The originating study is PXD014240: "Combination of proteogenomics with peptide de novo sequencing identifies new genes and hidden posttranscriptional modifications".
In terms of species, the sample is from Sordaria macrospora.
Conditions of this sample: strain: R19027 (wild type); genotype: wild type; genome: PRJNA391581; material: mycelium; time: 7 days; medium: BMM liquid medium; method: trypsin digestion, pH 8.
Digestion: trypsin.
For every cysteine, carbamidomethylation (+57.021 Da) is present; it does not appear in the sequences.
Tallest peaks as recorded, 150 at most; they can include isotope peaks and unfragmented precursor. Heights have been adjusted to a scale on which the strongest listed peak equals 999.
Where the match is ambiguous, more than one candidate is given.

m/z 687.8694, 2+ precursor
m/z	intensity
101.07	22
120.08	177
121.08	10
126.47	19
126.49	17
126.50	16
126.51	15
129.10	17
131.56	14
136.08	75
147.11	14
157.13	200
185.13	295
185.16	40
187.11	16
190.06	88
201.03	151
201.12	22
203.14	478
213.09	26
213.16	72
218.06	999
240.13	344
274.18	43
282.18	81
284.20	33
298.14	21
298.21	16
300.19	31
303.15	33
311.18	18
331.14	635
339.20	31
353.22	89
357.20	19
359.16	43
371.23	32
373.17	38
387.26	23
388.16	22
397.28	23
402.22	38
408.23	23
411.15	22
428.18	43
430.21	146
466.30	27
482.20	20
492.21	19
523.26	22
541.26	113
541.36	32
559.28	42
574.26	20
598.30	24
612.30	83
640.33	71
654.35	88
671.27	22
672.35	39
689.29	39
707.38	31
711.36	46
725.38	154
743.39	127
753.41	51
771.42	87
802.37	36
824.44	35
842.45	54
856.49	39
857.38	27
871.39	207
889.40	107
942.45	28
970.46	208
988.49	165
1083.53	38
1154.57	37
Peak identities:
mz,ion
203.14,y2 +LA
274.18,y3 +A
387.26,y4 +L
218.06,b2 +GC
331.14,b3 +I
430.21,b4 +V
574.26,b6 +GS
802.37,b8 +DL
889.40,b9 +S
988.49,b10 +V
185.13,y2-H2O
671.27,b7-H2O
871.39,b9-H2O
970.46,b10-H2O
1083.53,b11-H2O
1154.57,b12-H2O
190.06,a2
303.15,a3
185.16,int. IV-CO
187.11,int. SV
201.12,int. LS
213.16,int. IV
282.18,int. LSV-H2O
284.20,int. VLA
298.21,int. LAL
300.19,int. LSV
371.23,int. SVLA
373.17,int. GSDL
397.28,int. VLAL
Assignment: GCIVGSDLSVLALA
Estimated probability: 99%
Other contenders: n/a
Elemental formula: C59H103N15O20S; Theoretical neutral mass: 1373.7225 Da; Intensity explained: 59%; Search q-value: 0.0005; Protein: 40S ribosomal protein S6 (SMACR_06262, A0A8S8ZJN1); Measured neutral mass: 1373.724 Da; Termini: one end was not made by the enzyme; Order taken from the database: G1-C2, G5-S6, D7-L8, L13-A14